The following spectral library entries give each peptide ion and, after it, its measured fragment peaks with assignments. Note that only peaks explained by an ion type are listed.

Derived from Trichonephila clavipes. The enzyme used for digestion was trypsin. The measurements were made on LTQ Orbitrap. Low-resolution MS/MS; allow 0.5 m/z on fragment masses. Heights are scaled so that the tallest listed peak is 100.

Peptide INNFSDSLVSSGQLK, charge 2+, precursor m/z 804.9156
342.2 | 3.8 = b3
445.3 | 20.5 = y4
461.2 | 4.0 = a4
532.3 | 29.9 = y5
558.4 | 5.3 = b5-H2O
619.4 | 100.0 = y6
691.4 | 23.9 = b6 or y13^2
718.4 | 45.8 = y7
719.5 | 4.4 = y7+i
748.4 | 5.3 = y14^2
795.9 | 7.8 = parent-H2O^2
831.4 | 21.1 = y8
891.4 | 10.3 = b8
900.6 | 4.3 = y9-H2O
918.6 | 17.1 = y9
972.4 | 10.8 = b9-H2O
973.4 | 33.8 = b9-NH3
990.5 | 39.2 = b9
1033.5 | 21.9 = y10
1077.5 | 5.3 = b10
1120.5 | 51.8 = y11
1147.6 | 4.5 = b11-NH3
1164.5 | 6.7 = b11
1221.4 | 4.5 = b12
1267.5 | 29.9 = y12
1331.7 | 9.2 = b13-H2O
1381.7 | 20.6 = y13
1444.6 | 4.7 = b14-H2O
1462.7 | 8.5 = b14
Confidence: high, 99%